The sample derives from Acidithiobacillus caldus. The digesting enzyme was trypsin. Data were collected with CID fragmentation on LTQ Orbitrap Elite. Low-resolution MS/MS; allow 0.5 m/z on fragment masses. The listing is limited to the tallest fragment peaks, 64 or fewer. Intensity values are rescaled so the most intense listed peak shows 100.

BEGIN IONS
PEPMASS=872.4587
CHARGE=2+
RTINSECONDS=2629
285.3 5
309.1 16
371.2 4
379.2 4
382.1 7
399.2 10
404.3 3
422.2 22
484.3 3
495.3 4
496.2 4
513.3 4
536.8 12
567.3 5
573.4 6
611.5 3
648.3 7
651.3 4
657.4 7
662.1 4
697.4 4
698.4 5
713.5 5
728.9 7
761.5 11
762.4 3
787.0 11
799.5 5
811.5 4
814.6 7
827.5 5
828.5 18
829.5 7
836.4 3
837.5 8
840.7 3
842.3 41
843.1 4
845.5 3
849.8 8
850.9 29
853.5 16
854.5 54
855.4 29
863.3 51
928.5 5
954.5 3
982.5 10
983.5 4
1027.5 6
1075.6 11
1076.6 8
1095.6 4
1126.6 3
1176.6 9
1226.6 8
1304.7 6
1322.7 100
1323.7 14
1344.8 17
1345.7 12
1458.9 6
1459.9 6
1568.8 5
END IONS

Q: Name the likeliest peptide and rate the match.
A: (+43.01)-QHIPVVVNENMVGHK, 90%

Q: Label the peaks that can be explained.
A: 309.1 -> b2; 404.3 -> b3-H2O; 422.2 -> b3; 787.0 -> y14(2+); 863.3 -> p-H2O(2+); 928.5 -> y8; 1027.5 -> y9; 1126.6 -> y10; 1322.7 -> y12; 1323.7 -> y12 13C